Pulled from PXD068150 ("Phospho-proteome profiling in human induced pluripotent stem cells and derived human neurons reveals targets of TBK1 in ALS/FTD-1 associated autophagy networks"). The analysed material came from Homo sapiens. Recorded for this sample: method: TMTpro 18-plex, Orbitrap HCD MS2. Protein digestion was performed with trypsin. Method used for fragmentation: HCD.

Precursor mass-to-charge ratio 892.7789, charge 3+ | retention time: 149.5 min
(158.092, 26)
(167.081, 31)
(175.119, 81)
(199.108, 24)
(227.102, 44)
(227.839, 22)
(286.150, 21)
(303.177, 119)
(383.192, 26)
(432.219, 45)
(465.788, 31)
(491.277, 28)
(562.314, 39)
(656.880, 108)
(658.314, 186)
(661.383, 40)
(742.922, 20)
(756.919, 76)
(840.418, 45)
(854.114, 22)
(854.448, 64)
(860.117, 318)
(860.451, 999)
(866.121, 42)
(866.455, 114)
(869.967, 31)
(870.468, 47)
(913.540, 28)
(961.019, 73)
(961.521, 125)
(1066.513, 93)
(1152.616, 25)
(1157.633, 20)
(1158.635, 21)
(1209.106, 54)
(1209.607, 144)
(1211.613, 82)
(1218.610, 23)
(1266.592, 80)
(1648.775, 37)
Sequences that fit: {"(+304.21)-GEAVLRPGLDAEPELS(+79.97)PEEQR": "99%"}
Mods: a TMTpro tag on the N-terminus and phosphorylation on S16
Calculated monoisotopic mass: 2675.3128 Da
Precursor error: +0.8 ppm
Matched intensity: 51%
Cleavages seen: 11 of 20
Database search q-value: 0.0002
Protein match: Protein cholesin (CHLSN, Q9BRJ6)
Protein's organism: Homo sapiens
Measured neutral mass: 2675.315 Da
Stretches of unproven order: G1-E2, L5-R6, P7-D10, A11-E12, P13-E14, L15-S16, P17-E18
Peak annotations: 175.12 is y1, 303.18 is y2, 432.22 is y3, 658.31 is y5, 491.28 is b2, 562.31 is b3, 661.38 is b4, 465.79 is b6 2+, 656.88 is b10 2+, 756.92 is b12 2+, 869.97 is b14 2+, 158.09 is y1-NH3, 286.15 is y2-NH3, 840.42 is y7-H3PO4, 1066.51 is y9-H3PO4, 1266.59 is y11-H3PO4, 1648.78 is y15-H3PO4, 913.54 is b6-NH3, 961.02 is b16-H3PO4 2+, 860.12 is parent-H3PO4 3+, 199.11 is internal EP-CO, 227.10 is internal EP, 383.19 is internal PGLD, 870.47 is b14 2+ isotope, 961.52 is b16-H3PO4 2+ isotope